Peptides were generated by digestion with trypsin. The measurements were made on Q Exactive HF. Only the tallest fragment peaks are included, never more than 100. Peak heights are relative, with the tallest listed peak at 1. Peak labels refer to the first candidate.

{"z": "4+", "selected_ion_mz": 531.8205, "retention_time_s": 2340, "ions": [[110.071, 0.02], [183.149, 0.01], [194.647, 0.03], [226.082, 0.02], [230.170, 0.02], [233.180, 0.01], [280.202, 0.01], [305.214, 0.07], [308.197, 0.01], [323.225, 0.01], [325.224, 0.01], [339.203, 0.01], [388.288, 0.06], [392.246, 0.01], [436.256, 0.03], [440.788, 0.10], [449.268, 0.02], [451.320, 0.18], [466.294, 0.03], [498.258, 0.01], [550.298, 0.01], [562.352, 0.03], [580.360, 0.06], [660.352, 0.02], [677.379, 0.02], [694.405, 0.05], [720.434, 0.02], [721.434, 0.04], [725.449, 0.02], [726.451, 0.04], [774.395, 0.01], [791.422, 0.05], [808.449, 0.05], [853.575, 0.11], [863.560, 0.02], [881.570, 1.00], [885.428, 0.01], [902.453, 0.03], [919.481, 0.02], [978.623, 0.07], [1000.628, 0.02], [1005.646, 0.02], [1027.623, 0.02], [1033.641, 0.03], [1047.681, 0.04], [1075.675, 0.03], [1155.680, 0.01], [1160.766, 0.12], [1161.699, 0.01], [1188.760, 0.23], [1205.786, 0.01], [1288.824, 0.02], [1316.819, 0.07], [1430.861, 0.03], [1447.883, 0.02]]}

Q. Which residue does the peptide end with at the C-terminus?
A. That is lysine (K).

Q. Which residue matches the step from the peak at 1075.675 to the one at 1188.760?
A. The spacing of 113.085 matches leucine or isoleucine (L/I), whose residue mass is 113.084.

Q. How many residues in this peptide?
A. The peptide has 11 residues.

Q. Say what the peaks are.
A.
305.21: whole tag
308.20: int PPL
339.20: int PLQ
392.25: b1
436.26: int PPLQ
449.27: b2
451.32: y1
550.30: int PPLQN
562.35: y2-H2O
580.36: y2
677.38: y3-NH3
694.41: y3
791.42: y4-NH3
808.45: y4
853.58: a3
863.56: b3-H2O
881.57: b3
919.48: y5-NH3
978.62: b4
1047.68: a5
1075.68: b5
1160.77: a6
1188.76: b6
1288.82: a7
1316.82: b7
1430.86: b8

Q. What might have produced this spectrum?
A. [TMTpro]-SGK[TMTpro]PPLQNNEK[TMTpro], probability 99%

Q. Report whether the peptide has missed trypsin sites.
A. The peptide contains none.